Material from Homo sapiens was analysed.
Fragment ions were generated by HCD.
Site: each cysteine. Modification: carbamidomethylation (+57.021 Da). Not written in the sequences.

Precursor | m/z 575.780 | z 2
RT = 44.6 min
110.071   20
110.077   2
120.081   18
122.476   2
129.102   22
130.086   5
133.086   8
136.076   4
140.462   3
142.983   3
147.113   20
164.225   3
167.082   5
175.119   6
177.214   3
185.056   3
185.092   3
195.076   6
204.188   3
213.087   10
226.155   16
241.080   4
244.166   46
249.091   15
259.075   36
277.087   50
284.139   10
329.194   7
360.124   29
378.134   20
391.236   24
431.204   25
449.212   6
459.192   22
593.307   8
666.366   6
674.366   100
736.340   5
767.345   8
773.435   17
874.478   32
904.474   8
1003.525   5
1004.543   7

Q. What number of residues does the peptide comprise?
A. It contains 9 residues.

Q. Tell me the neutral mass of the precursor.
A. The neutral mass is 1149.545 Da, from (m/z − 1.00728) × 2.

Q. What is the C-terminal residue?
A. It is lysine (K).

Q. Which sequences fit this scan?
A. M(ox)ETVPWFPK
Chance of being right: 90%

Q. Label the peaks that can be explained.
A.
- y_5, 674.366
- b_2, 277.087
- y_2, 244.166
- b_2-H2O, 259.075
- y_7, 874.478
- b_3-H2O, 360.124
- y_3, 391.236
- b_4-H2O, 459.192
- y_1-H2O, 129.102
- b_3, 378.134
- y_1, 147.113
- immonium F, 120.081
- y_6, 773.435
- y_2-H2O, 226.155
- a_2, 249.091
- b_2-CH4SO, 213.087
- int. PW, 284.139
- y_1-NH3, 130.086
- y_8, 1003.525

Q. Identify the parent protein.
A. Tryptophan 5-hydroxylase 1 (TPH1, P17752), residues 102 to 110.

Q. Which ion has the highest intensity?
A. The peak at m/z 674.366 is assigned to y_5, which represents the last 5 residues (PWFPK), charge 1+.

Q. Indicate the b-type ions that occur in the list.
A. b2 and b3.

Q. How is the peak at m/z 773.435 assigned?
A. Ion: y_6. m/z: 773.435. Corresponds to the last 6 residues (VPWFPK), charge 1+.